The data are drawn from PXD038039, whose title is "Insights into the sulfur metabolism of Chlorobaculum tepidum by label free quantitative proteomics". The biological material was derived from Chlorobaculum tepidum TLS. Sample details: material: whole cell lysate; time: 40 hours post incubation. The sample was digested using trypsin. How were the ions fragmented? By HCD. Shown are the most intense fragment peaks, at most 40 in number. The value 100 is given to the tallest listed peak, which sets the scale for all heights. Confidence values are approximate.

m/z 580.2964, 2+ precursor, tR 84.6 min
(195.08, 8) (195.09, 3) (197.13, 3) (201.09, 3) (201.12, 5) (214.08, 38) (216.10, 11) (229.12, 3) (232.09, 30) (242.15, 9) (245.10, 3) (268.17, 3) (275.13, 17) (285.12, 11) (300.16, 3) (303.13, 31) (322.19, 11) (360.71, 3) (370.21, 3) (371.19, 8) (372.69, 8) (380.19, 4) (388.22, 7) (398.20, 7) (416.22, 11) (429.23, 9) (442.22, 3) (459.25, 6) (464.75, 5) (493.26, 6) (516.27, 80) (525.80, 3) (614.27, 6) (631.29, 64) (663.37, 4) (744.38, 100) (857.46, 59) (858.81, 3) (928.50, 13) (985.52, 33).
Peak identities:
ion	m/z
y6	744.38
y4	516.27
y5	631.29
y7	857.46
b3-H2O	214.08
y9	985.52
b4	303.13
b3	232.09
a4	275.13
y8	928.50
b5	416.22
int SGA	216.10
y2	322.19
b4-H2O	285.12
y7(2+)	429.23
int GAL	242.15
y6(2+)	372.69
a5	388.22
b5-H2O	398.20
y9(2+)	493.26
y3	459.25
y5-NH3	614.27
y8(2+)	464.75
int LD-CO	201.12
y3-NH3	442.22
int GH	195.09
int LD	229.12
Candidate sequences: {"SSGALLDGHFR": 0.99}
Modifications: none
Molecular formula: C50H78N16O16
Bonds covered: 8 of 10
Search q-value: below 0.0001
Species: Chlorobaculum tepidum